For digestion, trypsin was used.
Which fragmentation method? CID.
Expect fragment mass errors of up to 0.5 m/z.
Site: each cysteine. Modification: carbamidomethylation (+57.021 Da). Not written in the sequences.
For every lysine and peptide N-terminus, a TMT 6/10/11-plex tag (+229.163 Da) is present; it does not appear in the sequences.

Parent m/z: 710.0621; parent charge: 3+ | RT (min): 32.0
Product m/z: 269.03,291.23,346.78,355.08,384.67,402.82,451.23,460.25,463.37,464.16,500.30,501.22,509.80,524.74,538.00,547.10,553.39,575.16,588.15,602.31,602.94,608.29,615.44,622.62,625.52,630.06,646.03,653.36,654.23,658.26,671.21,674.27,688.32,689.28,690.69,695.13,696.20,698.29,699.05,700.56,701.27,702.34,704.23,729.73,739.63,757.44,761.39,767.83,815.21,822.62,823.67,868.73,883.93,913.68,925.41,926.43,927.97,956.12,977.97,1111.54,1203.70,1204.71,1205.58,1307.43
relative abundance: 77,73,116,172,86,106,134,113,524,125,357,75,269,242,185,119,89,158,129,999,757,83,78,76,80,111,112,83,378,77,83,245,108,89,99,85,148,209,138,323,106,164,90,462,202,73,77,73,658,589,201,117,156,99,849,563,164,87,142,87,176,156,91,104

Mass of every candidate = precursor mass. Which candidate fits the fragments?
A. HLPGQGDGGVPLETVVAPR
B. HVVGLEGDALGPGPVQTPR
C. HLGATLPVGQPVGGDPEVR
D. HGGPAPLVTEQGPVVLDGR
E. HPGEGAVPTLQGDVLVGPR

C
Compare the matched b and y ions: 3 for A, 5 for B, 22 for C, 4 for D and 4 for E.

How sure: very high, 99%
Ions assigned: b3++ = 269.03; b7++ = 460.25; y9++ = 463.37; y4 = 500.30; y4 iso1 = 501.22; b8++ = 509.80; b10++ = 602.31; b4 = 608.29; y5 = 615.44; y13++ = 654.23; b12++ = 700.56; precursor-H2O+++ = 704.23; b14++ = 757.44; y15++ = 761.39; b15++ = 815.21; b6 = 822.62; b6 iso1 = 823.67; y9 = 925.41; y9 iso1 = 926.43; b17++ = 927.97; b18++ = 977.97; b10 = 1203.70; b10 iso1 = 1204.71